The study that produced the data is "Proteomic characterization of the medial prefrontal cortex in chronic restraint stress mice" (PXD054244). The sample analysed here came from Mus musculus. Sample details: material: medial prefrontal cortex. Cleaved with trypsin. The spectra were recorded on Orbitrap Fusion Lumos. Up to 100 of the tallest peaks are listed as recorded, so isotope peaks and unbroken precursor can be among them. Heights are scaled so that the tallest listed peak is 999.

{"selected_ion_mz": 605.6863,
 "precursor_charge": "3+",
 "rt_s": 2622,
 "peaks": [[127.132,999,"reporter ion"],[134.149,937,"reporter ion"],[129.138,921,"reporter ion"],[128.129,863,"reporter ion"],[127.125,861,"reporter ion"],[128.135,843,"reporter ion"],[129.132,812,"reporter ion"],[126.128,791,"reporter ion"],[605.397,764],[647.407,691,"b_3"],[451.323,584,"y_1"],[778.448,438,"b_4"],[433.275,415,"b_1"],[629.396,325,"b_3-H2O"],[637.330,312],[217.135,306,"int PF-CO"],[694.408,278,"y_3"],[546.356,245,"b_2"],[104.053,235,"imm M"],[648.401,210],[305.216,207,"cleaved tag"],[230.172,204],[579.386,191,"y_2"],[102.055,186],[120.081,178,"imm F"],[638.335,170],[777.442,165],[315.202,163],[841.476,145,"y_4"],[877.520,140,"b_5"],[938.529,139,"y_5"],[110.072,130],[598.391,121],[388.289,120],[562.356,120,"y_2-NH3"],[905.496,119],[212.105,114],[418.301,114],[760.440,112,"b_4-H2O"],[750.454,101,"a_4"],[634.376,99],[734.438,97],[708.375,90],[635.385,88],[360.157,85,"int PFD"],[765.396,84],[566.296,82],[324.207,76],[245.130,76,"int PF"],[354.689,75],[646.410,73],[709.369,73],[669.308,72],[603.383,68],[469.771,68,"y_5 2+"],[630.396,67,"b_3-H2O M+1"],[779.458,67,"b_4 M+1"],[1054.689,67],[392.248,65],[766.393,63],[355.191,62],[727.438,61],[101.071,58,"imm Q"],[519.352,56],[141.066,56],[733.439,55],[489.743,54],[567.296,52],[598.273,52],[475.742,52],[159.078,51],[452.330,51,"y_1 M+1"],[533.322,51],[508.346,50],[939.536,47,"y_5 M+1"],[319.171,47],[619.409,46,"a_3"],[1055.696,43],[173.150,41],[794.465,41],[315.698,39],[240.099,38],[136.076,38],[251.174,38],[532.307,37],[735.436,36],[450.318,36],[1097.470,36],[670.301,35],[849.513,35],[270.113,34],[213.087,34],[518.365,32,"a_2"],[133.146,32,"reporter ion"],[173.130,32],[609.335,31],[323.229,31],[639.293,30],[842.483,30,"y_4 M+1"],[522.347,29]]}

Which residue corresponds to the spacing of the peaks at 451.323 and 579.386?
For a gap of 128.063, the match is glutamine (Q), with residue mass 128.059.

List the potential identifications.
1) [TMTpro]-QITMVPFDQK[TMTpro] (confidence 0.99)

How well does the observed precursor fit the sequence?
By calculation the m/z is 605.6825, which means an error of +6.2 ppm.

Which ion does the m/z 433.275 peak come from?
The ion b_1 gives the peak at m/z 433.275; it corresponds to the first residue (Q), charge 1+.

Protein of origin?
Rho GTPase-activating protein 26 (Arhgap26, Q6ZQ82), residues 297 to 306.